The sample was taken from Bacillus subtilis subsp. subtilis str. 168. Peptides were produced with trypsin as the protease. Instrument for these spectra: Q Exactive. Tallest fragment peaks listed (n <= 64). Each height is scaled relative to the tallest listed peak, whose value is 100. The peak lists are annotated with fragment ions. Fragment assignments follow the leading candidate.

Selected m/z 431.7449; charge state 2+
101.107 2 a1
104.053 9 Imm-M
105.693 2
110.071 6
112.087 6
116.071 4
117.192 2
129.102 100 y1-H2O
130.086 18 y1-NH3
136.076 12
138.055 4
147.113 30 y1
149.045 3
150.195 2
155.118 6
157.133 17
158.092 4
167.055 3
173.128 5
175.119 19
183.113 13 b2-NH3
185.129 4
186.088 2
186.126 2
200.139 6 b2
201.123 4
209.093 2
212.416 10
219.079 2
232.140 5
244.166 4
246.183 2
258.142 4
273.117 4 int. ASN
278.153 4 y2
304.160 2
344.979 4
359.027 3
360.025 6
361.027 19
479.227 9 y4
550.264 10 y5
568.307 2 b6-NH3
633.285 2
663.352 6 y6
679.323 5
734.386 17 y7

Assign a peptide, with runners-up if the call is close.
KAIASNMK
Confidence: 99%
Lower-ranked matches: none in contention

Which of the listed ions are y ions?
y1, y2, y4, y5, y6 and y7.

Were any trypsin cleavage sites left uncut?
1 (after K1).

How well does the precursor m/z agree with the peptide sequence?
The computed m/z is 431.7444; the error is therefore +1.2 ppm.